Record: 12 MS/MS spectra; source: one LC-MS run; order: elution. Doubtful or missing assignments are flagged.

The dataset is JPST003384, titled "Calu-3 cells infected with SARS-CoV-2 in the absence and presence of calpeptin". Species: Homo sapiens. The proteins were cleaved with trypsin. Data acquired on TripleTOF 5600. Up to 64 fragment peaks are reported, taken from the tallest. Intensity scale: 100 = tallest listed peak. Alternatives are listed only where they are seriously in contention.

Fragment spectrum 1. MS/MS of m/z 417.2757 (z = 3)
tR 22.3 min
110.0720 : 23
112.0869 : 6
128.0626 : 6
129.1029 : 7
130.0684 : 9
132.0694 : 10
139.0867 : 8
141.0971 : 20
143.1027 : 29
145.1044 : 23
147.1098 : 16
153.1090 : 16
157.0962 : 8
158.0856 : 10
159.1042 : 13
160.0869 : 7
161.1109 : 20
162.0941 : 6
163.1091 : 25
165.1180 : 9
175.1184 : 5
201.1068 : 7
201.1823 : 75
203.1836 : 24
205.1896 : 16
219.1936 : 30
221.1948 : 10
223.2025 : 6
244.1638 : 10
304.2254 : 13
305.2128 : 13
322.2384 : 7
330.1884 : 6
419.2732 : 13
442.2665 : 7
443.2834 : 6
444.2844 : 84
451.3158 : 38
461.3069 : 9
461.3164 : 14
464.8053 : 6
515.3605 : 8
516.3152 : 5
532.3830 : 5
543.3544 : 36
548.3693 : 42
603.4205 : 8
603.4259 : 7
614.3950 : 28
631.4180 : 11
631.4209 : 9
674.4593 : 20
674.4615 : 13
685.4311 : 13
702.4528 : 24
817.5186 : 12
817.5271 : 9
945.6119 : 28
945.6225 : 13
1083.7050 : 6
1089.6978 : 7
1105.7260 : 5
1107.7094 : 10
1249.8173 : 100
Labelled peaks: nothing assigned
Likeliest peptide: none found

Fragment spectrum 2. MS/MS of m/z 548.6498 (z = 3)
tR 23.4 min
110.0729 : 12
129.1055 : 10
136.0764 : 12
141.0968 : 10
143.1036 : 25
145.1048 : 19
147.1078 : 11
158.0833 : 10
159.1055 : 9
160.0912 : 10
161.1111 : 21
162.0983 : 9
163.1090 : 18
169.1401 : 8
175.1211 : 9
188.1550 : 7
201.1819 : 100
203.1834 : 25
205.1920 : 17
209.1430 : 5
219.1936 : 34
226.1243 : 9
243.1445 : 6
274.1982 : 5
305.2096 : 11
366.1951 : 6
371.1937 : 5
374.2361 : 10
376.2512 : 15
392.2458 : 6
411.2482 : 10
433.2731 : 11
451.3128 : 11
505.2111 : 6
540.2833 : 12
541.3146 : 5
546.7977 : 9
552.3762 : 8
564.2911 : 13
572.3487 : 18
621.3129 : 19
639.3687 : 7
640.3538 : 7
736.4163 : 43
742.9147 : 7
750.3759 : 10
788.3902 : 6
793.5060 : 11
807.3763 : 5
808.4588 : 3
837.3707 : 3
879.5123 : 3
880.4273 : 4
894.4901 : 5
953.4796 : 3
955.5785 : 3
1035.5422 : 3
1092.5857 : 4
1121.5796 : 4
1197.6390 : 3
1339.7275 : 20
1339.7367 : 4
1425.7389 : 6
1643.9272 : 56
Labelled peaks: 451.3128 (y1), 552.3762 (y2), 376.2512 (b1), 433.2731 (b2), 1092.5857 (b7), 546.7977 (b7²⁺), 572.3487 (b3-NH3), 136.0764 (immonium Y)
Likeliest peptide: (itraq8)-AGRPQYDTK(itraq8)
Reliability: very low

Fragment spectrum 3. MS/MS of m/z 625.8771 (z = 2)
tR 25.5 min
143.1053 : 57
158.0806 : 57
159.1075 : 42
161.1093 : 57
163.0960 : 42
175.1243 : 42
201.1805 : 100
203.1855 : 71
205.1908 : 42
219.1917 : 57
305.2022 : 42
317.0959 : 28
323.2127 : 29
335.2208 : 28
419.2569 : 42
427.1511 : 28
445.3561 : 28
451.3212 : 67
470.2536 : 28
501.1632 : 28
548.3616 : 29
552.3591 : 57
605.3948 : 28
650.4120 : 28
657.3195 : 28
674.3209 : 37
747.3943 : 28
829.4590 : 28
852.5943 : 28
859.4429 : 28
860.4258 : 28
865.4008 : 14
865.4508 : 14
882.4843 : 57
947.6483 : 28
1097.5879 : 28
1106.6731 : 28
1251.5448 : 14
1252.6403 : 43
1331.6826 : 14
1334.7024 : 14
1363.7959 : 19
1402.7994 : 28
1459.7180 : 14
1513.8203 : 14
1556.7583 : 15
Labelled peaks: nothing assigned
Likeliest peptide: no peptide assigned

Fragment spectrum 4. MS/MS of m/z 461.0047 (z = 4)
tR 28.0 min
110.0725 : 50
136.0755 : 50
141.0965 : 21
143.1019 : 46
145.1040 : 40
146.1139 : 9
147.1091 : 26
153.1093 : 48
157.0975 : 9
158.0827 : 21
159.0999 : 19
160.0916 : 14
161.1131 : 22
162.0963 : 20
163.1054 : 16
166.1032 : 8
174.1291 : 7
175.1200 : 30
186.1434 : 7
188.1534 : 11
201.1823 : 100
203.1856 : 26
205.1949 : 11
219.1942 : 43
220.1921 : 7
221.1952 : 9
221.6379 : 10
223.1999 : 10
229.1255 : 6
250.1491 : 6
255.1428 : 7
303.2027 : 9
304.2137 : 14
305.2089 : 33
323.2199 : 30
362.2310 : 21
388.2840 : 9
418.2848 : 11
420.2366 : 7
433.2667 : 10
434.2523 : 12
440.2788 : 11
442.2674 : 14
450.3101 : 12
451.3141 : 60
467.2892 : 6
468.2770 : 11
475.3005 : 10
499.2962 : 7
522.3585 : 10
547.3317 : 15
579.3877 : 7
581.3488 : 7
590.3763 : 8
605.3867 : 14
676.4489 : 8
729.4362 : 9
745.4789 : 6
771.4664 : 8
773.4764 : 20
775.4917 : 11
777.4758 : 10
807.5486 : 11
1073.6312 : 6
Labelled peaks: nothing assigned
Likeliest peptide: not identified

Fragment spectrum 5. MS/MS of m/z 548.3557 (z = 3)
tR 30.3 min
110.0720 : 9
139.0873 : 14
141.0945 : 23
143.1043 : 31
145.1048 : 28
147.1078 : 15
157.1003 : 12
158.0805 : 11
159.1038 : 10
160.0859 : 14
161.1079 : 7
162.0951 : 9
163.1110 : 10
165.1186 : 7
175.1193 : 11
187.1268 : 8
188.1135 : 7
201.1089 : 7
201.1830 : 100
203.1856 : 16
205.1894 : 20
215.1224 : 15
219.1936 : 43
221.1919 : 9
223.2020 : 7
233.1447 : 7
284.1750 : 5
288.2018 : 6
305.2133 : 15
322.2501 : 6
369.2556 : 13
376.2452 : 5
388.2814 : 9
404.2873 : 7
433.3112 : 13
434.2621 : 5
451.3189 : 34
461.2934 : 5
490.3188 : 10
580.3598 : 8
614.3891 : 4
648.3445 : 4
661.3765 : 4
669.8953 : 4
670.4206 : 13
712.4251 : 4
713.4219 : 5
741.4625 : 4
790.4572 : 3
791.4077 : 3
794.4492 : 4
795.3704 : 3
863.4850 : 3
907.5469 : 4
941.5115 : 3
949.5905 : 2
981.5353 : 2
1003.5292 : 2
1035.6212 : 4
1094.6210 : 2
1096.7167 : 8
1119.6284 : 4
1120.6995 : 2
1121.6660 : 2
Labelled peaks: nothing assigned
Likeliest peptide: unassigned

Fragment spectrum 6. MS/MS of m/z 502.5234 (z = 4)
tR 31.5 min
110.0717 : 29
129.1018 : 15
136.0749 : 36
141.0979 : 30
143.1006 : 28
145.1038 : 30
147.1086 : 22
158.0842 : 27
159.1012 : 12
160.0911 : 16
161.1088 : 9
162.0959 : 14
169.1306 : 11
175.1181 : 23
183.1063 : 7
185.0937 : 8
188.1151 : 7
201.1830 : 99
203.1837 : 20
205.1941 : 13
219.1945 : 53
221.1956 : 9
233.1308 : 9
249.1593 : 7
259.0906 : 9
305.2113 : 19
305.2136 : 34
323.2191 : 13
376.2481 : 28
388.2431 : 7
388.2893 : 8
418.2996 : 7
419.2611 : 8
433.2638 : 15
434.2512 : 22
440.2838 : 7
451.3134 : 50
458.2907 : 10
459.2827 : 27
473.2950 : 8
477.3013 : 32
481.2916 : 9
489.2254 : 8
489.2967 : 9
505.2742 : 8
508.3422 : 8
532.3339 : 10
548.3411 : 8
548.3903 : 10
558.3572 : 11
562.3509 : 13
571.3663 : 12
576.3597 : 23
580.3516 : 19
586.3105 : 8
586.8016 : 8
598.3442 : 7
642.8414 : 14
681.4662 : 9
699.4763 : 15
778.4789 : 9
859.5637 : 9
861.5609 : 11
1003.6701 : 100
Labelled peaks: 175.1181 (y1), 778.4789 (y4), 586.3105 (y7²⁺), 642.8414 (y8²⁺), 376.2481 (b1), 477.3013 (b2), 576.3597 (b3), 459.2827 (b2-H2O), 558.3572 (b3-H2O), 136.0749 (immonium Y), 305.2113 (intact tag)
Likeliest peptide: (itraq8)-ATVM(ox)LYDDGNK(itraq8)R
Reliability: medium

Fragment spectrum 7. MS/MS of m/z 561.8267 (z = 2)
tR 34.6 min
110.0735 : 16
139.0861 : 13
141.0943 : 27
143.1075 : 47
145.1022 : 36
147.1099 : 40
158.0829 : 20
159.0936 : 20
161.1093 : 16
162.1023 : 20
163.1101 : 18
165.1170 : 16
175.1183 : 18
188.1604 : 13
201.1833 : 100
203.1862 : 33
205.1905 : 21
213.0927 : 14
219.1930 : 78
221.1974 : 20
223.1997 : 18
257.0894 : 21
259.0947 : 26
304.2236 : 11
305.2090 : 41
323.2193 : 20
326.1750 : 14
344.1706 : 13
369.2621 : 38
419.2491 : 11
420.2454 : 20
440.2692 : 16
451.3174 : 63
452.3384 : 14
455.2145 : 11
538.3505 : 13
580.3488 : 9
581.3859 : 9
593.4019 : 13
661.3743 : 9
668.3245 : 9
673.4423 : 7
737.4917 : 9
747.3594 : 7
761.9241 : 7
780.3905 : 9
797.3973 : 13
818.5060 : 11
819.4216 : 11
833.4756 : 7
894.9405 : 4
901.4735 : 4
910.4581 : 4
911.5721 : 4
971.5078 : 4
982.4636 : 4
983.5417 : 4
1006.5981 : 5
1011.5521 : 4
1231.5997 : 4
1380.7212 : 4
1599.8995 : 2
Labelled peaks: nothing assigned
Likeliest peptide: no peptide assigned

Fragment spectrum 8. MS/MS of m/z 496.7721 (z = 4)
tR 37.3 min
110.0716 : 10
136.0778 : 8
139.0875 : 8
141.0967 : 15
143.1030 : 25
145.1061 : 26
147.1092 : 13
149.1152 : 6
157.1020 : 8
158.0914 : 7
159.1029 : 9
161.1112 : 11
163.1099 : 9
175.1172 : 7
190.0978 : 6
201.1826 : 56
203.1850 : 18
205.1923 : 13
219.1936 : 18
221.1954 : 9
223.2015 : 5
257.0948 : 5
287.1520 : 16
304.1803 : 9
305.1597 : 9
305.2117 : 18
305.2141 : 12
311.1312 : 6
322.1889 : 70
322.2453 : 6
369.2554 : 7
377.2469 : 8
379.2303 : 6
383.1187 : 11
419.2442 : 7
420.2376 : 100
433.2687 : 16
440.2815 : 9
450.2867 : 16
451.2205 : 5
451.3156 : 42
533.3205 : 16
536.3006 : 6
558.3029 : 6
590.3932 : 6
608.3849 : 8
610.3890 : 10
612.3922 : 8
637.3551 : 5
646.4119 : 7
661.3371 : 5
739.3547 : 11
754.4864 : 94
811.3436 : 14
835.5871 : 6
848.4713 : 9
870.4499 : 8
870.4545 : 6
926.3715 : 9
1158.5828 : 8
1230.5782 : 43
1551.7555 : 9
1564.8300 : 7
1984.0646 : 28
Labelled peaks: nothing assigned
Likeliest peptide: not identified

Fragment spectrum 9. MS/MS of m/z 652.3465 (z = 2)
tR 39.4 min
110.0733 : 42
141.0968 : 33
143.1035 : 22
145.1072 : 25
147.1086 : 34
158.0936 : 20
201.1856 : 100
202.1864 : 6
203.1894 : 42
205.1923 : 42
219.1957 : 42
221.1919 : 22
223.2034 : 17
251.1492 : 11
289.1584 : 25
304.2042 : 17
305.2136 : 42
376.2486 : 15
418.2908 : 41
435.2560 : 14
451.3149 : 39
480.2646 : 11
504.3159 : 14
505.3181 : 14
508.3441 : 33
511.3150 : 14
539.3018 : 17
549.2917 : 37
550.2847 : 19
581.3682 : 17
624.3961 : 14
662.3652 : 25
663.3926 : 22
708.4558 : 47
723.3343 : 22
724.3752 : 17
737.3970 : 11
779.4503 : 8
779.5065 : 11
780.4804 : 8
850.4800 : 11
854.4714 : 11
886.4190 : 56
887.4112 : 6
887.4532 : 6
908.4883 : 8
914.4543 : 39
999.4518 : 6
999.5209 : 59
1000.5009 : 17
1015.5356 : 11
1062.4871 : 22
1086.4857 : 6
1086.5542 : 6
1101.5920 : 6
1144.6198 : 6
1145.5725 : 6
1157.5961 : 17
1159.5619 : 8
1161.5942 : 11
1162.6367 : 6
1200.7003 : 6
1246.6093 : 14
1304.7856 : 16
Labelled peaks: nothing assigned
Likeliest peptide: none found

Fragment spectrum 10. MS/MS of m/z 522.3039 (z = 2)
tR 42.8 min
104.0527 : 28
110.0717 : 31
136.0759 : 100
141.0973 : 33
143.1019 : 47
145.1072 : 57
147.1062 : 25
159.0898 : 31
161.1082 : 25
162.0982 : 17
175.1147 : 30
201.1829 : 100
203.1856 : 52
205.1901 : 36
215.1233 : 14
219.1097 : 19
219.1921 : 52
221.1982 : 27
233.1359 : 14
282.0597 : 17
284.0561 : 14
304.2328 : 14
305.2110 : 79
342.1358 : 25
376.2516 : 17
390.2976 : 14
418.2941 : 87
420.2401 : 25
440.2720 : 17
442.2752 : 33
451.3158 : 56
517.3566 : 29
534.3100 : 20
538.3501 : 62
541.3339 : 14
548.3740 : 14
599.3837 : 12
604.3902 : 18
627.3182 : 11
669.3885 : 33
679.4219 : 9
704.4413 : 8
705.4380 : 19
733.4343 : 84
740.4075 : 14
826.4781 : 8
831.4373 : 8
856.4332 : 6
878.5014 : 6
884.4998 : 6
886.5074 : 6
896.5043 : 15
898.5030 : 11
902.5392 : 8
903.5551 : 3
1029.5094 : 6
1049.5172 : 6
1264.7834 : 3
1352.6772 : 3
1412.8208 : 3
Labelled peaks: nothing assigned
Likeliest peptide: not identified

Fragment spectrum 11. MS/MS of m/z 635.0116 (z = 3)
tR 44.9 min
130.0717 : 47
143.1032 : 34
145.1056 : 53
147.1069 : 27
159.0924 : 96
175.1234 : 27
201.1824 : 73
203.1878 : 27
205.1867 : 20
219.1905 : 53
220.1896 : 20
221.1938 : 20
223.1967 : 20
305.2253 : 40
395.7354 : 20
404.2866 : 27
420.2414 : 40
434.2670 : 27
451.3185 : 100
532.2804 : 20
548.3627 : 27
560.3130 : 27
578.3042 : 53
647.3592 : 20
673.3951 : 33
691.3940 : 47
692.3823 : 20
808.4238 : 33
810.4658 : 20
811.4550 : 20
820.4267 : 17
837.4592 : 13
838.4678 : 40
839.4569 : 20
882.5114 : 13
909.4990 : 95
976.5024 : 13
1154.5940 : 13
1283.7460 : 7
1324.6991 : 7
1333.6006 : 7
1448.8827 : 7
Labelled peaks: 451.3185 (y1), 420.2414 (b1), 578.3042 (b3), 691.3940 (b4), 838.4678 (b5), 909.4990 (b6), 810.4658 (a5), 159.0924 (immonium W)
Likeliest peptide: (itraq8)-DGTLFAWGNGEK(itraq8)
Reliability: fairly high
Precursor error: +1.7 ppm | Bond coverage: 6 of 11 | From protein: Eukaryotic translation initiation factor 2A (EIF2A, Q9BY44) | Location: 47-58

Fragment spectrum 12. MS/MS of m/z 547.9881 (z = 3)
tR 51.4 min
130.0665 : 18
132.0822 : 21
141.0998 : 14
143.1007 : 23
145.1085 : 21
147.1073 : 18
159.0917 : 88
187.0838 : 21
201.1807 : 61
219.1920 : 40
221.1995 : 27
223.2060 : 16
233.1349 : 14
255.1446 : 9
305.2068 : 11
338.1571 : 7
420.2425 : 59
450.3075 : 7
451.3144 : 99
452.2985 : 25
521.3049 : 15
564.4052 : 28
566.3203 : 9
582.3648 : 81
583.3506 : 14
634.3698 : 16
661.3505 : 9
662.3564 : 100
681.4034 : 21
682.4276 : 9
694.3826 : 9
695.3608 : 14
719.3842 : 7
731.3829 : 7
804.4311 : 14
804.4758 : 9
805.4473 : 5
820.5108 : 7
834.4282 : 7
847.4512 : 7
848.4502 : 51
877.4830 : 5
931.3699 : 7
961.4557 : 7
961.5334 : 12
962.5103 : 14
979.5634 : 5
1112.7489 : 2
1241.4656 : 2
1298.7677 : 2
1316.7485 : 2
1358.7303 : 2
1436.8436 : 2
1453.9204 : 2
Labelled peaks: 451.3144 (y1), 582.3648 (y2), 420.2425 (b1), 662.3564 (b3), 848.4502 (b4), 961.5334 (b5), 634.3698 (a3), 159.0917 (immonium W)
Likeliest peptide: (itraq8)-DELWLVMK(itraq8)
Reliability: medium